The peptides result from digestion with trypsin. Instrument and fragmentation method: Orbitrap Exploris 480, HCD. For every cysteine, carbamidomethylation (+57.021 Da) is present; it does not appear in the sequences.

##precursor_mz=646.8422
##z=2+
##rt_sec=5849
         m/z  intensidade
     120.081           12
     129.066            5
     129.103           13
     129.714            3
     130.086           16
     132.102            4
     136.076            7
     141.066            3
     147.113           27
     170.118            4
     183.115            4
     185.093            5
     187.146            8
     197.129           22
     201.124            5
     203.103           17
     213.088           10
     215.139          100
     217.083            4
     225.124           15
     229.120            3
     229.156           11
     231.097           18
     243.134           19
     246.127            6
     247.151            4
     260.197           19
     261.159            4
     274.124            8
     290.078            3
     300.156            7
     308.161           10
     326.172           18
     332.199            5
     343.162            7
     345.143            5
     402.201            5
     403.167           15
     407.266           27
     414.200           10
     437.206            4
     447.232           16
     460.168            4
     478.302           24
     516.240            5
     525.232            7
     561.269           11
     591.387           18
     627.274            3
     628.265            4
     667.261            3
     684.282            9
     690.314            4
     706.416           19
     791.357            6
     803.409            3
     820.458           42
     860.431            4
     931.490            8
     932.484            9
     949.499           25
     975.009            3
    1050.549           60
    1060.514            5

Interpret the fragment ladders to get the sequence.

The precursor at m/z 646.8422 with charge 2+ has a neutral mass of 1291.670 Da.

y ions, from the C-terminus, starting at water plus a proton (19.018):
y1 147.113: +128.095 = K
y2 260.197: +113.084 = L/I
y3 407.266: +147.069 = F
y4 478.302: +71.036 = A
y5 591.387: +113.085 = L/I
y6 706.416: +115.029 = D
y7 820.458: +114.042 = N
y8 949.499: +129.041 = E
y9 1050.549: +101.050 = T
MH+ - last y ion: 242.13 = perhaps E + L/I, or K + N (order unknown)

Putting the steps together: [242.13 Da]TENDLAFLK. This is not a full sequence. L stands for leucine or isoleucine, which have the same mass.

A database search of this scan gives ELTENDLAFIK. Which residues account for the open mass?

EL weighs 242.127, for the gap of 242.13.
Calculated mass 1291.666 Da; observed 1291.670 Da.

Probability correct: 99%
Labelled peaks: 215.139 = a2, 1050.549 = y9, 820.458 = y7, 147.113 = y1, 407.266 = y3, 949.499 = y8, 478.302 = y4, 706.416 = y6, 260.197 = y2, 243.134 = b2, 326.172 = b3-H2O, 591.387 = y5, 231.097 = int TE, 203.103 = int TE-CO, 130.086 = y1-NH3, 225.124 = b2-H2O, 129.103 = y1-H2O, 120.081 = imm(F), 414.200 = int NDLA, 213.088 = int TE-H2O, 684.282 = b6-H2O, 931.490 = y8-H2O, 343.162 = int NDL, 300.156 = int DLA, 332.199 = int LAF, 345.143 = int TEN, 201.124 = int DL-CO, 460.168 = int TEND, 261.159 = int FI, 229.120 = int DL